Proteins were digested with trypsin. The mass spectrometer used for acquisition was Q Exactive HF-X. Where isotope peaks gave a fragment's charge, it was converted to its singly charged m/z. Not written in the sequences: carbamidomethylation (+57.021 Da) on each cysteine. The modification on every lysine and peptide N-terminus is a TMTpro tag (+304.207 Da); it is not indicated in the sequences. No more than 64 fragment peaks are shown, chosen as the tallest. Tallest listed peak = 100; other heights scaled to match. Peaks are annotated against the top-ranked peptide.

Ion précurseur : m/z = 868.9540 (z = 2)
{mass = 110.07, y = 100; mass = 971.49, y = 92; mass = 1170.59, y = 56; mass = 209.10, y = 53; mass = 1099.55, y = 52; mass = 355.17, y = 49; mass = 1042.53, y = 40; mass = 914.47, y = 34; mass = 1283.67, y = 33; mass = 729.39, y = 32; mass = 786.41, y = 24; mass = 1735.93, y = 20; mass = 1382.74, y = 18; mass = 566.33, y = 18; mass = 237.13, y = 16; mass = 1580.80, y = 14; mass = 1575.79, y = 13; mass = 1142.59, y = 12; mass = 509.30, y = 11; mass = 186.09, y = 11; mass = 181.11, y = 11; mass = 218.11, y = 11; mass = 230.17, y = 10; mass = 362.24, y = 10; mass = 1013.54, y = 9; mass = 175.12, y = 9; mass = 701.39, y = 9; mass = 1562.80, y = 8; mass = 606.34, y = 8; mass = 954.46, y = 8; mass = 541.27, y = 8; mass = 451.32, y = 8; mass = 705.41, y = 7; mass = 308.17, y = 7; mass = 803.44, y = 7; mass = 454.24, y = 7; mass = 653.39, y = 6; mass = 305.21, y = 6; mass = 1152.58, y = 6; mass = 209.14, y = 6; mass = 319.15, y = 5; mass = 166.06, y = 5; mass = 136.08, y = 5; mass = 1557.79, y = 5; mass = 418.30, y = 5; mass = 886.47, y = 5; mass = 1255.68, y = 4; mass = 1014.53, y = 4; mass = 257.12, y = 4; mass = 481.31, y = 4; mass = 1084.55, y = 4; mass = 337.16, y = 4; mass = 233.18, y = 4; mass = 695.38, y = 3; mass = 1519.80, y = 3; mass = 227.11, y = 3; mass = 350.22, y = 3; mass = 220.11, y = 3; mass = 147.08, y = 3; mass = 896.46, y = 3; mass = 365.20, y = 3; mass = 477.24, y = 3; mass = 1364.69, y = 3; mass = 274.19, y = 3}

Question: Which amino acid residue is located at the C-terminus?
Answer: Glutamine (Q).

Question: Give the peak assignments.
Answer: 147.08 (y1 +Q), 218.11 (y2 +A), 355.17 (y3 +H), 454.24 (y4 +V), 695.38 (y7 +GAL), 362.24 (b1 +G), 509.30 (b2 +F), 566.33 (b3 +G), 729.39 (b4 +Y), 786.41 (b5 +G), 914.47 (b6 +Q), 971.49 (b7 +G), 1042.53 (b8 +A), 1099.55 (b9 +G), 1170.59 (b10 +A), 1283.67 (b11 +L), 1382.74 (b12 +V), 1519.80 (b13 +H), 337.16 (y3-H2O), 896.46 (b6-H2O), 954.46 (b7-NH3), 1152.58 (b10-H2O), 481.31 (a2), 701.39 (a4), 886.47 (a6), 1014.53 (a8), 1142.59 (a10), 1255.68 (a11), 181.11 (int HA-CO), 186.09 (int GQ), 209.10 (int HA), 209.14 (int VH-CO), 237.13 (int VH), 257.12 (int QGA), 308.17 (int VHA), 350.22 (int LVH), 110.07 (Imm-H), 136.08 (Imm-Y), 305.21 (cleaved tag)

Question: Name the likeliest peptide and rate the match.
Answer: {"GFGYGQGAGALVHAQ": "99%"}